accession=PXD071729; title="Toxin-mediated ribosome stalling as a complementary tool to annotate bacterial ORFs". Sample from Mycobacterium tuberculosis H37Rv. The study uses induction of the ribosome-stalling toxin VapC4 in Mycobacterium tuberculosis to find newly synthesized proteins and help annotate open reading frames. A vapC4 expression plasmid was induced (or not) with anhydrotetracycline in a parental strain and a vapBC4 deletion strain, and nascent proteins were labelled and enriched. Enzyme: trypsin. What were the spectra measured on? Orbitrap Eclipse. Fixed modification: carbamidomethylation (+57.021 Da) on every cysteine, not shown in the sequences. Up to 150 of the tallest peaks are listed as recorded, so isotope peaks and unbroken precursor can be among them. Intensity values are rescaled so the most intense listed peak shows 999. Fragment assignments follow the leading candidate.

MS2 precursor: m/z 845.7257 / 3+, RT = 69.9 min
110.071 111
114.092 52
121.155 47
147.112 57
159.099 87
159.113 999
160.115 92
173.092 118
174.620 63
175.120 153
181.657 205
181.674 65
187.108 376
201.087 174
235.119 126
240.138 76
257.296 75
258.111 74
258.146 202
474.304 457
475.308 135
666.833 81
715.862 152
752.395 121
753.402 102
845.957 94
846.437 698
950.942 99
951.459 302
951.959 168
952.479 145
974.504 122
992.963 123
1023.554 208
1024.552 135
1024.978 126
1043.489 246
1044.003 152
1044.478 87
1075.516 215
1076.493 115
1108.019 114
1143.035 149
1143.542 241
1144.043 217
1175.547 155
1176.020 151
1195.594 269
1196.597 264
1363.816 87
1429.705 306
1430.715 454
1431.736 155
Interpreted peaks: 175.12 is y1 +R | 474.30 is y4 +SLV | 752.40 is y6 +YD | 1023.55 is y9 +ASI | 1195.59 is y11 +GD | 666.83 is y12(2+) +H | 1429.71 is y13 +P | 950.94 is y17(2+) | 187.11 is b2 +SV | 258.15 is b3 +A | 240.14 is b3-H2O | 159.11 is a2 | 173.09 is internal AE-CO | 201.09 is internal AE | 235.12 is internal HP | 110.07 is Imm-H | 160.12 is a2 isotope | 475.31 is y4 isotope | 753.40 is y6 isotope | 1024.55 is y9 isotope | 1196.60 is y11 isotope | 1430.72 is y13 isotope
Peptide: SVAETM(+15.99)GNYHPHGDASIYDSLVR (fairly confident, 90%)
Modifications: oxidation on M6; Chemical formula: C108H163N31O38S; Theoretical neutral mass: 2534.1496 Da; Explained intensity: 52%; Backbone bonds with an ion: 10 of 22; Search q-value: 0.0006; Source protein: DNA gyrase subunit A (gyrA, P9WG47); Location: 76-98; Organism: Mycobacterium tuberculosis; Residues the ladder does not order: S1-V2, E4-M6, G7-H10, G13-D14, A15-I17, Y18-D19, S20-V22